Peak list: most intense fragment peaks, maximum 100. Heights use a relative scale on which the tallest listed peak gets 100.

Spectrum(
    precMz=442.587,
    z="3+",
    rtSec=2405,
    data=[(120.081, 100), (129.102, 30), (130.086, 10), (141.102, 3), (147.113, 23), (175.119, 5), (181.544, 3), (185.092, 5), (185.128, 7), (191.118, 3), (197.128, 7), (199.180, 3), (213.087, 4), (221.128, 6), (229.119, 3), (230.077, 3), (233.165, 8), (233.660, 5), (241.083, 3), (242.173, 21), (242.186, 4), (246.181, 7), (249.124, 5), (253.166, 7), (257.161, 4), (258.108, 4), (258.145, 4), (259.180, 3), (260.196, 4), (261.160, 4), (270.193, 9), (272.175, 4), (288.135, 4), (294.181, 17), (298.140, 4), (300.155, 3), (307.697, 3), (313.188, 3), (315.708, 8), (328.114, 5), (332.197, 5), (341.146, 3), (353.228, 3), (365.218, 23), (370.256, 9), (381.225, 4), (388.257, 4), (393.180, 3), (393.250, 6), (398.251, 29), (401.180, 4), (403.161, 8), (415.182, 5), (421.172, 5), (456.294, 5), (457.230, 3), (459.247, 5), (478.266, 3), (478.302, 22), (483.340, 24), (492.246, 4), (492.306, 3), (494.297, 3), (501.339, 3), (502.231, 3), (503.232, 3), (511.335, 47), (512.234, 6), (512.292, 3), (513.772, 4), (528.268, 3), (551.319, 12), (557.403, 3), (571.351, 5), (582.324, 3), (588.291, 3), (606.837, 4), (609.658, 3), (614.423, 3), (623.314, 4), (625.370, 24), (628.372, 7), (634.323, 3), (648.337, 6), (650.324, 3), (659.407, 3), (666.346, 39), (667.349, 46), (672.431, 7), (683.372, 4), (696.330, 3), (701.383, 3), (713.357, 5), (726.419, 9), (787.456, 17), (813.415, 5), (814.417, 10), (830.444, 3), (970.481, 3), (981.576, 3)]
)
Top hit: LKQETTFLAFK
Certainty: 0.99
Alternatives: none found
Modified residues: none | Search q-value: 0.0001 | Source protein: Integrator complex subunit 12 (INTS12, Q96CB8) | Precursor neutral mass: 1324.739 Da
Explained peaks:
immonium F: 120.081
y1-H2O: 129.102
y5: 625.370
y1: 147.113
y3: 365.218
y4: 478.302
y2: 294.181
y1-NH3: 130.086
y6: 726.419
internal-FLA: 332.197
b6-H2O: 683.372
b2: 242.186
y10++: 606.837
b5-H2O: 582.324
y5++: 313.188
b6: 701.383
b7-H2O: 830.444

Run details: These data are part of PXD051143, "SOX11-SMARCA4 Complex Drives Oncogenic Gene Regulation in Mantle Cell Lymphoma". This sample is of Homo sapiens origin. The sample: strain: JVM2; material: nuclear protein extract; genotype: BioID2 only (control); treatment: doxycycline 0.1 ug/mL and biotin 50 uM; time: 24 h; extract: streptavidin pull-down of biotinylated proteins. Proteins were proteolysed with trypsin. MS instrument: Orbitrap Fusion Lumos | fragmentation: HCD.